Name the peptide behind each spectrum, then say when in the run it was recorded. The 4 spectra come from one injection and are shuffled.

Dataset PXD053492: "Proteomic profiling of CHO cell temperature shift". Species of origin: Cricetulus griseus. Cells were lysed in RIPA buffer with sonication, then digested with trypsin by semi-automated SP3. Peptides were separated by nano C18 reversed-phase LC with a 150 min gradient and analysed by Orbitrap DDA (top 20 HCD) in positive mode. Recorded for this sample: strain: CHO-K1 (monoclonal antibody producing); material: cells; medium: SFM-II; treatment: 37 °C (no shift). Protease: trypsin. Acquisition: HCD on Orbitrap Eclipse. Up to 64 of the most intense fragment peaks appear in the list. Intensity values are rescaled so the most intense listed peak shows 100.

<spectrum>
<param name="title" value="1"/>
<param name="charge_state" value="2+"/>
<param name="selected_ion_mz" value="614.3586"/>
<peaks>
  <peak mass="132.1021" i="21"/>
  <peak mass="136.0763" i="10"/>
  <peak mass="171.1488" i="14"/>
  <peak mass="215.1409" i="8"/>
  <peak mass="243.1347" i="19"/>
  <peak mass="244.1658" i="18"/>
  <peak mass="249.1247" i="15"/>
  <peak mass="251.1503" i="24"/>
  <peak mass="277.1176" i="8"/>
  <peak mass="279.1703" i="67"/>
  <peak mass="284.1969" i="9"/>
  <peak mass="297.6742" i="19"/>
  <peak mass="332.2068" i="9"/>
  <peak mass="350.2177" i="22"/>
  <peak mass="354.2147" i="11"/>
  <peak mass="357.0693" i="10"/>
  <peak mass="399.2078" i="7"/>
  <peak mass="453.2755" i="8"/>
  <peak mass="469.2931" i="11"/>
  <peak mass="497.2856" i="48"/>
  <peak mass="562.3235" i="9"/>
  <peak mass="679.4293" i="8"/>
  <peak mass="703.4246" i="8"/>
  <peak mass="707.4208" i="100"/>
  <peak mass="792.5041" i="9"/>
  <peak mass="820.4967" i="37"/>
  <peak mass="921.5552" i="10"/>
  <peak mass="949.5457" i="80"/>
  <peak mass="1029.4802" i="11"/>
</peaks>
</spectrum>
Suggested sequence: HLVFPLLEFL (0.99)
Annotation: 132.1021 = y1, 243.1347 = internal LE, 249.1247 = internal EF-CO, 251.1503 = b2, 277.1176 = internal EF, 279.1703 = y2, 297.6742 = b5(2+), 332.2068 = b3-H2O, 350.2177 = b3, 354.2147 = b6(2+), 469.2931 = a4, 497.2856 = b4, 679.4293 = a6, 707.4208 = b6, 820.4967 = b7, 921.5552 = a8, 949.5457 = b8
Elution time: 139.8 minutes

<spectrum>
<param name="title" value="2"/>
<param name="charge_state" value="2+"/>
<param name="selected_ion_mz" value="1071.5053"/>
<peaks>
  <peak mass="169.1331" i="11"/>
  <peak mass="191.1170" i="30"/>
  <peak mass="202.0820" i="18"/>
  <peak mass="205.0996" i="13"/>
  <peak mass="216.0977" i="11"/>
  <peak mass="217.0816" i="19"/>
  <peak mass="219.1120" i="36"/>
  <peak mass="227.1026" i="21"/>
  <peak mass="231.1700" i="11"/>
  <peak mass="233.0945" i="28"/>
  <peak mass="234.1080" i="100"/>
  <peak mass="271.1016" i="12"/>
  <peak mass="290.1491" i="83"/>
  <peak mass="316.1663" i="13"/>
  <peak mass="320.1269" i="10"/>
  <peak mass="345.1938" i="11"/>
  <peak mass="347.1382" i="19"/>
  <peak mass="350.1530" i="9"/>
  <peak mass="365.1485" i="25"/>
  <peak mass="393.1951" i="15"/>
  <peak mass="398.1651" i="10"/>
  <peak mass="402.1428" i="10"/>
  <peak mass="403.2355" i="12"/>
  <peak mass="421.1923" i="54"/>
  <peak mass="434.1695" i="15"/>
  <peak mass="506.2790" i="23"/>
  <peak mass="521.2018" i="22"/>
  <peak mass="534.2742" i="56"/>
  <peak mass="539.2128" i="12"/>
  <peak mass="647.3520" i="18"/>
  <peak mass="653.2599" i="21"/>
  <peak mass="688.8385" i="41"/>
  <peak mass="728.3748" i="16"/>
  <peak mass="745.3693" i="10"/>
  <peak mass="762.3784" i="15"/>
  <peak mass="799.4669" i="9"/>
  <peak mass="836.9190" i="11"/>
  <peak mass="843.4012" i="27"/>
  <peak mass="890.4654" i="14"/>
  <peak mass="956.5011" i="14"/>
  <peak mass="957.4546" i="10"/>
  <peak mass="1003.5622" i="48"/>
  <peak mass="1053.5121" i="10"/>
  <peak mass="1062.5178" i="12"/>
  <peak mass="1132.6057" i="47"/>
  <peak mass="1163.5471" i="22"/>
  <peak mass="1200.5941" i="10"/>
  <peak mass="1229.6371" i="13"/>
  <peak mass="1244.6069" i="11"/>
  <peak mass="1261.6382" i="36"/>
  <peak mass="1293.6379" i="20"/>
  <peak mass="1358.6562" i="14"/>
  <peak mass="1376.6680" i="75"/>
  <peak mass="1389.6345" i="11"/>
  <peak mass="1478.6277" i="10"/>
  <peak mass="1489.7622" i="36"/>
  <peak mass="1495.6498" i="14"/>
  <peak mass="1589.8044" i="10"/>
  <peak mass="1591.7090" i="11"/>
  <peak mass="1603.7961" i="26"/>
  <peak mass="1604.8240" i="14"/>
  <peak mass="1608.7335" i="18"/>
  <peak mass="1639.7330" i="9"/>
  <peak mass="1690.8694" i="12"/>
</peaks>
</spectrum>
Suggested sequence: AFAMIIDKLEEDINSSMTN (0.99)
Annotation: 191.1170 = a2, 202.0820 = internal NS, 205.0996 = internal MT-CO, 216.0977 = y2-H2O, 217.0816 = y2-NH3, 219.1120 = b2, 233.0945 = internal MT, 234.1080 = y2, 290.1491 = b3, 316.1663 = internal AMI, 320.1269 = internal SMT, 347.1382 = y3-H2O, 350.1530 = internal FAM, 365.1485 = y3, 393.1951 = a4, 421.1923 = b4, 434.1695 = y4-H2O, 506.2790 = a5, 521.2018 = y5-H2O, 534.2742 = b5, 539.2128 = y5, 647.3520 = b6, 653.2599 = y6, 688.8385 = b12(2+), 745.3693 = b13(2+), 762.3784 = b7, 836.9190 = b15-H2O(2+), 890.4654 = b8, 1003.5622 = b9, 1062.5178 = p-H2O(2+), 1132.6057 = b10, 1244.6069 = b11-NH3, 1261.6382 = b11, 1358.6562 = b12-H2O, 1376.6680 = b12, 1478.6277 = y13-NH3, 1489.7622 = b13, 1495.6498 = y13, 1591.7090 = y14-NH3, 1603.7961 = b14, 1608.7335 = y14
Elution time: 133.4 minutes

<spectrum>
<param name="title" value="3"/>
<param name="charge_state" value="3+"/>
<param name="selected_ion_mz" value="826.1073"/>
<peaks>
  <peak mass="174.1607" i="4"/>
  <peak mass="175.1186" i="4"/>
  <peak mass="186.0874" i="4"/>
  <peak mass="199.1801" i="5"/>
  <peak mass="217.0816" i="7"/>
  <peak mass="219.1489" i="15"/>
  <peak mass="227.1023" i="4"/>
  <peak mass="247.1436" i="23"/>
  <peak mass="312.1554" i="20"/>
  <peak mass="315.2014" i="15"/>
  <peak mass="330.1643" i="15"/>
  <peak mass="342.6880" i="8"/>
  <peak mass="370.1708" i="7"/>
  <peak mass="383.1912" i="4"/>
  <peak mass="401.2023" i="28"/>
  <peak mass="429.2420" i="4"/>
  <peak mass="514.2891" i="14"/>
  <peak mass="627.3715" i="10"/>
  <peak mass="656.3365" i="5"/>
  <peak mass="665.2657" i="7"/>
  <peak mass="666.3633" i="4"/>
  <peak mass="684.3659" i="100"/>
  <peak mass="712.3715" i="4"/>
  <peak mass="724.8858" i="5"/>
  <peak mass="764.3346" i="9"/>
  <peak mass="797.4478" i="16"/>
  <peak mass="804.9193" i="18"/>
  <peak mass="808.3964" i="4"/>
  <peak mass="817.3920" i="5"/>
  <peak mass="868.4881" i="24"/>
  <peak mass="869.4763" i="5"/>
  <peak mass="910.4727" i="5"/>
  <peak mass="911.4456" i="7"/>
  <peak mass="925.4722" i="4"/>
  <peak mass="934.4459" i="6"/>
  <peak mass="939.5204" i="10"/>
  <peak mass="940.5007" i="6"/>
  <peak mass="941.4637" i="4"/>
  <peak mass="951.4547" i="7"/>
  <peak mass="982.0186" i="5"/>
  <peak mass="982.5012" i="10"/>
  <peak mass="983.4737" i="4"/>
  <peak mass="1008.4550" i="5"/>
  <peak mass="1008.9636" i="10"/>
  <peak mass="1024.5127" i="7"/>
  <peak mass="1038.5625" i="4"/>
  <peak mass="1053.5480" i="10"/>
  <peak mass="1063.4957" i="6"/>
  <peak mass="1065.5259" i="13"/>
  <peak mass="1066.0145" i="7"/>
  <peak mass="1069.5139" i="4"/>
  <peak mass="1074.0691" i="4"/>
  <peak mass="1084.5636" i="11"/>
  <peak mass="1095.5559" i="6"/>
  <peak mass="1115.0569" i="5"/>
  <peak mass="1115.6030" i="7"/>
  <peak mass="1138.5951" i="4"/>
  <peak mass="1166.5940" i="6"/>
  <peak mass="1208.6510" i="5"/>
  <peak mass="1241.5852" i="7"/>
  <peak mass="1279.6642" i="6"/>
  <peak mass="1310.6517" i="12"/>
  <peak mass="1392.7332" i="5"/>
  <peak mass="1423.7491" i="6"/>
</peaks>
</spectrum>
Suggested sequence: DTIALLCKPEPELNAAIPSANPAK (0.99)
Annotation: 186.0874 = internal NA, 217.0816 = b2, 227.1023 = internal PE, 312.1554 = b3-H2O, 315.2014 = y3, 330.1643 = b3, 342.6880 = y7(2+), 370.1708 = internal PSAN, 383.1912 = b4-H2O, 401.2023 = b4, 429.2420 = y4, 514.2891 = b5, 627.3715 = b6, 666.3633 = y7-H2O, 684.3659 = y7, 712.3715 = b13(2+), 797.4478 = y8, 804.9193 = b15(2+), 868.4881 = y9, 925.4722 = y18(2+), 939.5204 = y10, 982.0186 = y19(2+), 1038.5625 = y20(2+), 1053.5480 = y11, 1074.0691 = y21(2+), 1084.5636 = b10, 1310.6517 = b12, 1392.7332 = y14, 1423.7491 = b13
Elution time: 100.9 minutes

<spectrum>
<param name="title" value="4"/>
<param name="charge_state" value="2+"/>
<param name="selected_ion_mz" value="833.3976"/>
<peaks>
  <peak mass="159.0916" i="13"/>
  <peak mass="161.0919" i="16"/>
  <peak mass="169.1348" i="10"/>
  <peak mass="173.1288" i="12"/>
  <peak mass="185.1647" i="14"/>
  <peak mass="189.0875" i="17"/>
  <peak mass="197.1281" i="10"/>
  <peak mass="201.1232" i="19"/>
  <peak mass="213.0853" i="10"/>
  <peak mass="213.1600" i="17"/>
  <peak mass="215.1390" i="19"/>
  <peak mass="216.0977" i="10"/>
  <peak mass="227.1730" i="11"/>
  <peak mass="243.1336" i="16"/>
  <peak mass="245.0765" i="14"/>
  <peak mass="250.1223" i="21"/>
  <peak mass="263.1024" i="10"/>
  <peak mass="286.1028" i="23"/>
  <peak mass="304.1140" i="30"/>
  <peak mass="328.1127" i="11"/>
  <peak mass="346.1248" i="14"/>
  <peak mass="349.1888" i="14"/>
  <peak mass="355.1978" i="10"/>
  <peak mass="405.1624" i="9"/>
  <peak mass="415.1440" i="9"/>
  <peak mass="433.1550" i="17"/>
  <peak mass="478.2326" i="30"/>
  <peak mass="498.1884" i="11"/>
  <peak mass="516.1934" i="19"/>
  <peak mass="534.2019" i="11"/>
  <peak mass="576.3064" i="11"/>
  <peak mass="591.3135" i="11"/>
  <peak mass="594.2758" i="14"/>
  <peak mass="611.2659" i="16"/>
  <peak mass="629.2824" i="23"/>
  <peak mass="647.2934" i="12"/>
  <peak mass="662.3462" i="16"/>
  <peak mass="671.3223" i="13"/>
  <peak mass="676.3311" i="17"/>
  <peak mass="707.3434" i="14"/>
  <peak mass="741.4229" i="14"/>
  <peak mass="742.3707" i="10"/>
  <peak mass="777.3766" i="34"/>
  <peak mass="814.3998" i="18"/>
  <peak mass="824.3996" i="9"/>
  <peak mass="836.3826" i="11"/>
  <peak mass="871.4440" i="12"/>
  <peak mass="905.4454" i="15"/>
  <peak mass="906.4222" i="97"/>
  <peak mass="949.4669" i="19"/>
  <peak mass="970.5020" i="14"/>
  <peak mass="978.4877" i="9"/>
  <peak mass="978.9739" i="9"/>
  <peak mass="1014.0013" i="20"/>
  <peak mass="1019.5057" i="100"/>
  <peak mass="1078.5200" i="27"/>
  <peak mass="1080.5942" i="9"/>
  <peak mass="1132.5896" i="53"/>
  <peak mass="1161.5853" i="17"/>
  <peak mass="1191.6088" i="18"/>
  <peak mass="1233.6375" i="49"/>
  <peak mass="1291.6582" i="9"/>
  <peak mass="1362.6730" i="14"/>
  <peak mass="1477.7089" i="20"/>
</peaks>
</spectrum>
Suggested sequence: TSDETLLEDAIEVCK (0.99)
Annotation: 161.0919 = a2, 189.0875 = b2, 197.1281 = internal TL-H2O, 215.1390 = internal TL, 227.1730 = internal LL, 243.1336 = internal LE, 245.0765 = internal DE, 250.1223 = y2, 286.1028 = b3-H2O, 304.1140 = b3, 328.1127 = internal DET-H2O, 346.1248 = internal DET, 349.1888 = y3, 405.1624 = a4, 415.1440 = b4-H2O, 433.1550 = b4, 478.2326 = y4, 516.1934 = b5-H2O, 534.2019 = b5, 591.3135 = y5, 629.2824 = b6-H2O, 647.2934 = b6, 662.3462 = y6, 742.3707 = b7-H2O, 777.3766 = y7, 824.3996 = p-H2O(2+), 906.4222 = y8, 1019.5057 = y9, 1132.5896 = y10, 1233.6375 = y11, 1362.6730 = y12, 1477.7089 = y13
Elution time: 118.1 minutes